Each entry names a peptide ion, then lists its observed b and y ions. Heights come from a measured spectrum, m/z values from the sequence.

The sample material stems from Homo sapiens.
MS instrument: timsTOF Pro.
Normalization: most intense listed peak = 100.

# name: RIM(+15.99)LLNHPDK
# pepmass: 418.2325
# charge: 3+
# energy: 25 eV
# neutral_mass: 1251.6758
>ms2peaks
(209.118 100.0) = b3²⁺
(262.140 54.2) = y2
(270.192 80.5) = b2
(359.193 89.0) = y3
(417.228 48.3) = b3
(496.251 17.8) = y4
(530.312 55.1) = b4
(610.294 86.4) = y5
(643.396 47.5) = b5
(723.378 18.6) = y6
(757.439 44.1) = b6
(836.462 55.1) = y7
END

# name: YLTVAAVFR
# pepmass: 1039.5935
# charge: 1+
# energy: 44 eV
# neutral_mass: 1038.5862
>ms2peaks
(277.155 86.0) = b2
(378.202 51.6) = b3
(492.293 60.2) = y4
(548.308 66.7) = b5
(563.330 52.7) = y5
(619.345 12.9) = b6
(662.398 63.4) = y6
(718.413 49.5) = b7
(763.446 100.0) = y7
(865.482 63.4) = b8
END

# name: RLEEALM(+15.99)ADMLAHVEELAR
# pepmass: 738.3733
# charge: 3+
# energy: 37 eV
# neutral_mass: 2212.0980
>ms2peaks
(246.156 36.4) = y2
(359.240 13.1) = y3
(427.230 73.3) = y7²⁺
(430.221 6.2) = b7²⁺
(462.749 59.1) = y8²⁺
(488.283 25.6) = y4
(519.291 25.0) = y9²⁺
(523.253 23.9) = b9²⁺
(528.278 45.5) = b4
(584.811 50.0) = y10²⁺
(588.773 39.8) = b10²⁺
(599.315 58.0) = b5
(617.325 46.6) = y5
(642.324 53.4) = y11²⁺
(680.834 27.8) = b12²⁺
(712.399 47.7) = b6
(716.394 73.3) = y6
(749.363 39.8) = b13²⁺
(751.361 38.6) = y13²⁺
(853.453 100.0) = y7
(859.434 39.8) = b7
(863.419 36.4) = b15²⁺
(924.490 29.5) = y8
(984.482 19.9) = b17²⁺
(1037.574 8.5) = y9
(1045.498 21.0) = b9
(1176.539 29.0) = b10
(1360.660 18.8) = b12
END

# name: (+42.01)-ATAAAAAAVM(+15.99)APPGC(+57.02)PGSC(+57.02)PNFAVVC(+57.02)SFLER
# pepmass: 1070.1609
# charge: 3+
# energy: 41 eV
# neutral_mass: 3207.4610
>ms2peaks
(357.177 9.2) = b4
(417.246 39.5) = y3
(428.214 100.0) = b5
(499.251 42.2) = b6
(570.288 42.2) = b7
(641.325 59.6) = b8
(651.346 40.4) = y5
(719.861 83.5) = y12²⁺
(740.394 39.5) = b9
(811.377 9.2) = y6
(887.429 44.0) = b10
(910.445 23.9) = y7
(920.429 67.0) = y16²⁺
(958.466 55.0) = b11
(1000.445 46.8) = y17²⁺
(1080.551 45.9) = y9
(1126.008 79.8) = y20²⁺
(1161.527 22.0) = y21²⁺
(1227.619 24.8) = y10
(1235.045 53.2) = y22²⁺
(1320.097 44.9) = y24²⁺
(1355.616 43.1) = y25²⁺
(1438.715 9.2) = y12
(1598.745 9.2) = y13
END

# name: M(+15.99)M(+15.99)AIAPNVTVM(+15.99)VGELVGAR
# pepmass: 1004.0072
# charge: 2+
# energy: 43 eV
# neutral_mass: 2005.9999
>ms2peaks
(295.078 53.8) = b2
(303.178 39.3) = y3
(366.115 72.9) = b3
(402.246 30.6) = y4
(479.199 64.7) = b4
(515.330 6.9) = y5
(550.236 100.0) = b5
(701.394 24.9) = y7
(761.332 14.5) = b7
(860.400 34.7) = b8
(947.498 6.4) = y9
(961.448 35.8) = b9
(1046.566 20.8) = y10
(1147.614 46.2) = y11
(1457.778 8.7) = y14
(1528.815 22.5) = y15
END

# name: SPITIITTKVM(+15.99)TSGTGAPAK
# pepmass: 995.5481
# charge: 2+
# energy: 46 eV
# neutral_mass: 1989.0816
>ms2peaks
(218.150 35.8) = y2
(298.176 33.3) = b3
(315.203 56.0) = y3
(386.240 20.8) = y4
(399.224 100.0) = b4
(443.261 7.6) = y5
(512.308 42.8) = b5
(601.330 18.9) = y7
(625.392 25.8) = b6
(688.362 35.2) = y8
(726.440 27.1) = b7
(789.410 25.8) = y9
(827.487 43.4) = b8
(936.445 31.4) = y10
(955.582 28.9) = b9
(1035.514 6.3) = y11
(1054.651 25.8) = b10
(1163.609 32.7) = y12
(1201.686 6.9) = b11
(1264.657 36.5) = y13
(1365.704 15.7) = y14
(1478.788 39.0) = y15
(1604.856 17.6) = b16
END

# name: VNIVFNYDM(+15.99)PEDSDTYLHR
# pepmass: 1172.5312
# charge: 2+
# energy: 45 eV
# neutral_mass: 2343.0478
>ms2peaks
(312.178 65.7) = y2
(425.262 68.7) = y3
(426.271 71.6) = b4
(573.340 62.7) = b5
(687.382 14.9) = b6
(689.373 14.9) = y5
(804.400 46.3) = y6
(850.446 61.2) = b7
(891.432 61.2) = y7
(965.473 32.8) = b8
(1112.508 59.7) = b9
(1135.501 100.0) = y9
(1232.554 32.8) = y10
END

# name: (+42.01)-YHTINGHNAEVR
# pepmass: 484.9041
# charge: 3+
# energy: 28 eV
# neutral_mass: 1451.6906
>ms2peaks
(274.187 19.4) = y2
(343.140 54.8) = b2
(363.188 44.2) = y6²⁺
(391.699 39.2) = y7²⁺
(403.230 28.6) = y3
(444.188 29.5) = b3
(448.720 41.5) = y8²⁺
(474.267 76.5) = y4
(490.223 23.5) = b8²⁺
(505.262 29.0) = y9²⁺
(555.786 67.3) = y10²⁺
(588.310 100.0) = y5
(590.263 20.3) = b10²⁺
(624.316 47.0) = y11²⁺
(725.369 22.1) = y6
(728.336 4.6) = b6
(782.390 63.6) = y7
(896.433 87.1) = y8
(1009.517 32.3) = y9
END

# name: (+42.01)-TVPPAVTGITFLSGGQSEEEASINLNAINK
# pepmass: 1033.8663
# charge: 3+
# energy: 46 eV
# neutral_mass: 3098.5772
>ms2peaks
(243.134 44.8) = b2
(261.156 55.2) = y2
(340.187 60.0) = b3
(374.240 53.3) = y3
(445.277 56.2) = y4
(559.320 100.0) = y5
(607.345 49.5) = b6
(658.346 63.8) = y12²⁺
(672.404 60.0) = y6
(708.393 63.8) = b7
(786.447 61.9) = y7
(899.531 37.1) = y8
(979.546 22.9) = b10
(986.563 36.2) = y9
(1057.600 32.4) = y10
(1061.027 51.4) = y20²⁺
(1111.550 46.7) = y21²⁺
(1186.643 69.5) = y11
(1196.603 42.8) = y23²⁺
(1315.685 22.9) = y12
(1380.706 61.9) = y27²⁺
(1429.233 32.4) = y28²⁺
(1444.728 66.7) = y13
END

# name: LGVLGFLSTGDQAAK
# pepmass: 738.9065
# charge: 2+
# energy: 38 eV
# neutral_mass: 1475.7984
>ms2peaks
(270.181 93.7) = b3
(289.187 36.3) = y3
(383.265 46.5) = b4
(417.246 49.0) = y4
(440.287 29.9) = b5
(532.273 14.6) = y5
(587.355 16.6) = b6
(589.294 31.2) = y6
(690.342 50.3) = y7
(700.439 29.9) = b7
(777.374 100.0) = y8
(890.458 81.5) = y9
(1037.526 26.1) = y10
(1060.567 17.8) = b11
(1094.548 63.7) = y11
(1207.632 45.8) = y12
END

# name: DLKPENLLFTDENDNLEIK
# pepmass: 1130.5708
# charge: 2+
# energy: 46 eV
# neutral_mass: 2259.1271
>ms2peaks
(389.239 38.0) = y3
(697.352 53.2) = b6
(731.393 54.4) = y6
(845.436 46.8) = y7
(923.520 49.4) = b8
(974.479 100.0) = y8
(1070.588 38.0) = b9
(1190.554 45.6) = y10
(1337.622 31.6) = y11
END